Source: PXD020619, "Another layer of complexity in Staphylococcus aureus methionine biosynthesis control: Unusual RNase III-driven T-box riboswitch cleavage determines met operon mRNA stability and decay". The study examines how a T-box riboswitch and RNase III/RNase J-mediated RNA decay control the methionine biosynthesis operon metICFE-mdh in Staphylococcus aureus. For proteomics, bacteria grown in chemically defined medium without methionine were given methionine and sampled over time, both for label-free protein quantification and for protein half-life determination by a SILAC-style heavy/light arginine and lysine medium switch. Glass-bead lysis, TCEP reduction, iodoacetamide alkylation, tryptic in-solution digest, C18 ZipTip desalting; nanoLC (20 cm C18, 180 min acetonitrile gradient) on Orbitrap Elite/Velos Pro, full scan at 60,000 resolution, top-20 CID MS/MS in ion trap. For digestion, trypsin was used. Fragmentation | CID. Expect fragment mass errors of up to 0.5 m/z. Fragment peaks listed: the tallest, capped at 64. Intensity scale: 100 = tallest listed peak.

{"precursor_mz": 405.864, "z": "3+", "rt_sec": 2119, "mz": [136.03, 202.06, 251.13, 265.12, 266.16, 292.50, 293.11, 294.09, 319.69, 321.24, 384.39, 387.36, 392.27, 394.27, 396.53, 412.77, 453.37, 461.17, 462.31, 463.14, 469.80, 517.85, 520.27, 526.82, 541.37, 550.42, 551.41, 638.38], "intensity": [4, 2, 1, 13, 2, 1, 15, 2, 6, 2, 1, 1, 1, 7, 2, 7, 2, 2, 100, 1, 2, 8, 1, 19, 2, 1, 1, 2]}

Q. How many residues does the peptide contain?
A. 10 residues long.

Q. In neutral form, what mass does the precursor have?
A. Using (m/z − 1.00728) × 3, the mass is 1214.570 Da.

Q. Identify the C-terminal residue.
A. Arginine (R).

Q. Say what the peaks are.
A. 321.24 = y2; 319.69 = y5++; 412.77 = y7++; 462.31 = y8++; 526.82 = y9++; 293.11 = b2; 517.85 = y9-H2O++; 265.12 = a2

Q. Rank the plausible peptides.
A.
  YEVGEGMEK[Label:13C(6)15N(2)]R[Label:13C(6)15N(4)] 99%